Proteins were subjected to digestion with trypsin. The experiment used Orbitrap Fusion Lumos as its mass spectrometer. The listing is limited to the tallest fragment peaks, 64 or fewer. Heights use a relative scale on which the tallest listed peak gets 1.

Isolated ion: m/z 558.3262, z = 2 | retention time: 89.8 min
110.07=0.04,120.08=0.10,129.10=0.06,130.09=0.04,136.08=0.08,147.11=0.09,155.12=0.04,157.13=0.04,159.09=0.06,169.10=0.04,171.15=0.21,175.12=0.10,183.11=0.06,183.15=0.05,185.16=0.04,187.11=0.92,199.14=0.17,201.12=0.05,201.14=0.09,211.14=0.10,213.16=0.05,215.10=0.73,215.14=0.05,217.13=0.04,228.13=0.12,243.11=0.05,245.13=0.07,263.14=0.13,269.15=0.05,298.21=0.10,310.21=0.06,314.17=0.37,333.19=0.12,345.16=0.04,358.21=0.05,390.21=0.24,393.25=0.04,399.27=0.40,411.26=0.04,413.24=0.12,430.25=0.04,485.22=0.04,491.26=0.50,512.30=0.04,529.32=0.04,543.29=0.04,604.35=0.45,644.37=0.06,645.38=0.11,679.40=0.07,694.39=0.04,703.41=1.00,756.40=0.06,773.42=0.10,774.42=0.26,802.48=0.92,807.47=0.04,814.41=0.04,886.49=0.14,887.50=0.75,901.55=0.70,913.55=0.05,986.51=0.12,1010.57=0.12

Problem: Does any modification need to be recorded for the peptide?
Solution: No modifications to list.

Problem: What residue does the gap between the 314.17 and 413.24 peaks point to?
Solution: Subtraction gives 99.07, which matches the residue mass of valine (V) (99.07).

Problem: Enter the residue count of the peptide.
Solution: A total of 10 residues.

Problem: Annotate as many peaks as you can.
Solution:
m/z 147.11: y1
m/z 333.19: y2
m/z 390.21: y3
m/z 491.26: y4
m/z 604.35: y5
m/z 703.41: y6
m/z 802.48: y7
m/z 901.55: y8
m/z 215.10: b2
m/z 314.17: b3
m/z 413.24: b4
m/z 512.30: b5
m/z 129.10: y1-H2O
m/z 130.09: y1-NH3
m/z 187.11: a2
m/z 171.15: int VV-CO
m/z 185.16: int VI-CO
m/z 199.14: int VV
m/z 213.16: int VI
m/z 215.14: int IT
m/z 298.21: int VVV
m/z 345.16: int TGW
m/z 159.09: immonium W

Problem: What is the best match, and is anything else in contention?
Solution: DVVVVITGWK - firm

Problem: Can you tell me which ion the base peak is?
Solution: It is y6 at m/z 703.41: the last 6 residues (VITGWK), charge 1+.